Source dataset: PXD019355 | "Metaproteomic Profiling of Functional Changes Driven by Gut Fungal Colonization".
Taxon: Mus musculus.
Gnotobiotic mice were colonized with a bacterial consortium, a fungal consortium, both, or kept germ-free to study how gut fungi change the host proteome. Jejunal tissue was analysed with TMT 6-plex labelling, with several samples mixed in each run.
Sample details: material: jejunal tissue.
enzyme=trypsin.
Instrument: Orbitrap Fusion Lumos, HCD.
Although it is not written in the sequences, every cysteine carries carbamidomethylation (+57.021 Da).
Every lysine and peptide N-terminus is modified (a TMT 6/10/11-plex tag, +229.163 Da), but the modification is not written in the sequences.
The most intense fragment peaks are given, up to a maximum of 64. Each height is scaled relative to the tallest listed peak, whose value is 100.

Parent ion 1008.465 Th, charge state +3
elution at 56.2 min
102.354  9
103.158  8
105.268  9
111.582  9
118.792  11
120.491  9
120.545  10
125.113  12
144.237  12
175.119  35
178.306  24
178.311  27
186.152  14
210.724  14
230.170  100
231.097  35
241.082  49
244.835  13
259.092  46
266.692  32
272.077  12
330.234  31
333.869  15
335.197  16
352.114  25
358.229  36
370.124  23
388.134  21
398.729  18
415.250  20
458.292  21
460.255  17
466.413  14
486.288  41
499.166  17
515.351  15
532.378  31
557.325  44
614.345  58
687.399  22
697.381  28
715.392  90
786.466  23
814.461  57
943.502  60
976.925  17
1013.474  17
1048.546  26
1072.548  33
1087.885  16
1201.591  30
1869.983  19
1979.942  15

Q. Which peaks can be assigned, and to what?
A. 175.119 is y1, 532.378 is y2, 266.692 is y2++, 460.255 is y5++, 1048.546 is y6, 358.229 is b1, 415.250 is b2, 486.288 is b3, 557.325 is b4, 614.345 is b5, 715.392 is b6, 814.461 is b7, 943.502 is b8, 1072.548 is b9, 1201.591 is b10, 515.351 is y2-NH3, 697.381 is b6-H2O, 330.234 is a1, 458.292 is a3, 687.399 is a6, 786.466 is a7, 231.097 is internal EE-CO, 241.082 is internal EE-H2O, 259.092 is internal EE, 370.124 is internal EEE-H2O, 388.134 is internal EEE, 230.170 is cleaved tag

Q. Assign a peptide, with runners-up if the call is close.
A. QGAAGTVEEEEEEEEEEEEEKR
Confidence: firm

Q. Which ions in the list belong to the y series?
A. y1, y2, y5 and y6.

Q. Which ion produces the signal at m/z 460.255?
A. What appears at m/z 460.255 is y5++, namely the last 5 residues (EEEKR), charge 2+.

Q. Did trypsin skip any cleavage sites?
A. 1: after K21.